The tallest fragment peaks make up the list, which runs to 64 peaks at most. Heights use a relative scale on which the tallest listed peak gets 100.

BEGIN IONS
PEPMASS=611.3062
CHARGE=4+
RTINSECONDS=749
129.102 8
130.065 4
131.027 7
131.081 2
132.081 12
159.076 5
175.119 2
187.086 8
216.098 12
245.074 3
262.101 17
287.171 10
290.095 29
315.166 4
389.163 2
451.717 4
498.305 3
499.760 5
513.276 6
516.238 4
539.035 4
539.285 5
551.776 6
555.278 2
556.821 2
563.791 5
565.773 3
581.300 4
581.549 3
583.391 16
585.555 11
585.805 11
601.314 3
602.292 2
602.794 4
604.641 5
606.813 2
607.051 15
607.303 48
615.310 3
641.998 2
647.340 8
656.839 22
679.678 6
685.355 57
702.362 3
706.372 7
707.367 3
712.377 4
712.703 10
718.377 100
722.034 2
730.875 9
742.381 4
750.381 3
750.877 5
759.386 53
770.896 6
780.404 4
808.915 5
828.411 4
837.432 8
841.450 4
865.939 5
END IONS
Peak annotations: y1+ = 175.119; y5+ = 513.276; y9++ = 499.760; y10++ = 563.791; y11++ = 607.303; y12++ = 656.839; y13++ = 706.372; y14++ = 770.896; y15++ = 828.411; y16+++ = 604.641; y17+++ = 647.340; y18+++ = 685.355; y19+++ = 718.377; y19++++ = 539.035; y20+++ = 780.404; y20++++ = 585.555; b2+ = 290.095; b3+ = 389.163; b7++ = 451.717; b8++ = 516.238; b9++ = 565.773; b10++ = 615.310; y10-NH3++ = 555.278; a2+ = 262.101; precursor-NH3++++ = 607.051; int(SQ) = 216.098; int(VSQ) = 315.166; y19++++ M+1 = 539.285; y20++++ M+1 = 585.805
Candidate peptides:
1) CWVNKRDEVVSQQNSRPSGPR [confident, 99%]
Mods: none
Calculated monoisotopic mass: 2441.1982 Da
Bonds covered: 14 of 20
Organism: Akkermansia muciniphila
Measured neutral mass: 2441.196 Da

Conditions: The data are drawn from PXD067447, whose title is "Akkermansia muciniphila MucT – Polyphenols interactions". Species sampled: Akkermansia muciniphila ATCC BAA-835. Experimental condition: strain: MucT (ATCC BAA-835); material: cells; medium: basal medium; treatment: vehicle control; time: 12 h. For digestion, trypsin was used. Recorded with HCD fragmentation (instrument: Orbitrap Exploris 480).